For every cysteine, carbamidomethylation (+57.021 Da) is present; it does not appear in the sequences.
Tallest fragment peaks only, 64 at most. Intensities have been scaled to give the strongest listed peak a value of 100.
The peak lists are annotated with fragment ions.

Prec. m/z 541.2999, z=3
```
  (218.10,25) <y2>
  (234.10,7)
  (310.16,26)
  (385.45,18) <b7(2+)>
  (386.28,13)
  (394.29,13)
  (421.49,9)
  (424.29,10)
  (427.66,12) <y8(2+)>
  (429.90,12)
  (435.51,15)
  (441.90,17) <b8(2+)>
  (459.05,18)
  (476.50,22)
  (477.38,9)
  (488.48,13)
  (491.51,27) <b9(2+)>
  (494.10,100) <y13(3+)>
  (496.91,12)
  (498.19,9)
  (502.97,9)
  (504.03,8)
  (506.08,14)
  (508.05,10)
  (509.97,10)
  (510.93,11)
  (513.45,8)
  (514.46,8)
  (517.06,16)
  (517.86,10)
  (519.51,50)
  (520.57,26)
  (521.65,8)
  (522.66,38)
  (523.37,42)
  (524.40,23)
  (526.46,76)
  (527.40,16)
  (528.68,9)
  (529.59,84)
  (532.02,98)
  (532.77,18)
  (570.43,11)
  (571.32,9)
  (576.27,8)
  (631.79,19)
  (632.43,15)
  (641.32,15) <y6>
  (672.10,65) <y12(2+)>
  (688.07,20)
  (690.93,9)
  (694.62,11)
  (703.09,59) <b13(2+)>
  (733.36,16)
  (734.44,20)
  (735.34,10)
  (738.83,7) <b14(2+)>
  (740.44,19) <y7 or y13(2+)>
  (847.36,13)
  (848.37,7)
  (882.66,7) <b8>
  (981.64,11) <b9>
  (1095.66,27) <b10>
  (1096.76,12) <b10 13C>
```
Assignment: AAHGLRYIVNPPDAK
Est. probability: 99%
PTMs: none
Chemical formula: C73H116N22O20
Share of listed intensity explained: 31%
Backbone bonds with an ion: 8 of 14
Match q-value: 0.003

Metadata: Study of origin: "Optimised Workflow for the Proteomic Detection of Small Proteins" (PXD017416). Taxon: Bacillus subtilis subsp. subtilis str. 168. The sample: strain: 168 trp+; material: cells; extract: Lys-C digest; method: LTQ Orbitrap Elite, CID. Fragmentation: CID. Fragment tolerance: 0.5 m/z.